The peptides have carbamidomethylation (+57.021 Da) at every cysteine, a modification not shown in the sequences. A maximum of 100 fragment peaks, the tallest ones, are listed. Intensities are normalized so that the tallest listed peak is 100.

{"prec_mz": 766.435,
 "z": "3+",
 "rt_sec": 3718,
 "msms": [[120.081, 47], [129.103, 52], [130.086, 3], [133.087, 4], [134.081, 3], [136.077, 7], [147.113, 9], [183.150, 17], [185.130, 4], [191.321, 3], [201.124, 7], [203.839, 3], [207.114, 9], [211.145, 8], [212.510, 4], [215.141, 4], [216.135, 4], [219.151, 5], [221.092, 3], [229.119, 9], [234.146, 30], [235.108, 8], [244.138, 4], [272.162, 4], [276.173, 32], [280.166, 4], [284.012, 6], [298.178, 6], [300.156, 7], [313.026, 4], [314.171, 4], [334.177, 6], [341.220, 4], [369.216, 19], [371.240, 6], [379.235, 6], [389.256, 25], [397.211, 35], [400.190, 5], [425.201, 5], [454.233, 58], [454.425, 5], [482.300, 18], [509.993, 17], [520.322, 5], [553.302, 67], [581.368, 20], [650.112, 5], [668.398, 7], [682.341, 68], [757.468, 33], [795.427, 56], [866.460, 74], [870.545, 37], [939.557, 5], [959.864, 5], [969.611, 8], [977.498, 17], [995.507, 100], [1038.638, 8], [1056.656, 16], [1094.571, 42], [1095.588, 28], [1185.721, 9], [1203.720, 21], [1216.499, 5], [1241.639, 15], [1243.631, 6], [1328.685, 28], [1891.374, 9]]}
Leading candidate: FKIPISALVSFVEALEVGYSK, secure, 99%
Modified residues: none
Elemental formula: C110H173N23O30
Monoisotopic mass: 2296.2719 Da
Cleavages seen: 16 of 20
Precursor neutral mass: 2296.283 Da
Stretches of unproven order: F1-K2, P4-A7
Peaks accounted for: 995.507 -> y9 | 866.460 -> y8 | 682.341 -> y6 | 553.302 -> y5 | 454.233 -> y4 | 795.427 -> y7 | 129.103 -> y1-H2O | 120.081 -> immonium F | 1094.571 -> y10 | 870.545 -> b8 | 397.211 -> y3 | 757.468 -> b7 | 276.173 -> b2 | 234.146 -> y2 | 1328.685 -> y12 | 389.256 -> b3 | 1203.720 -> b11 | 581.368 -> int(PISALV) | 369.216 -> int(PISA) | 482.300 -> int(PISAL) | 183.150 -> int(IP-CO) | 977.498 -> y9-H2O | 1056.656 -> b10 | 1241.639 -> y11 | 207.114 -> int(SF-CO) | 147.113 -> y1 | 229.119 -> int(VE) | 1185.721 -> b11-H2O | 1038.638 -> b10-H2O | 211.145 -> int(IP) | 235.108 -> int(SF) | 969.611 -> b9 | 136.077 -> immonium Y | 201.124 -> int(IS) | 300.156 -> int(VEA) | 334.177 -> int(VSF) | 379.235 -> b7^2 | 298.178 -> int(PIS) | 371.240 -> b3-H2O | 520.322 -> b10-NH3^2 | 272.162 -> int(ISA) | 280.166 -> int(PIS-H2O) | 314.171 -> int(EAL) | 185.130 -> int(AL) | 216.135 -> y2-H2O | 130.086 -> y1-NH3 | 221.092 -> int(GY)

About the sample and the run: The specimen is from Homo sapiens. Digestion protease: trypsin. The peptide ions were fragmented by HCD.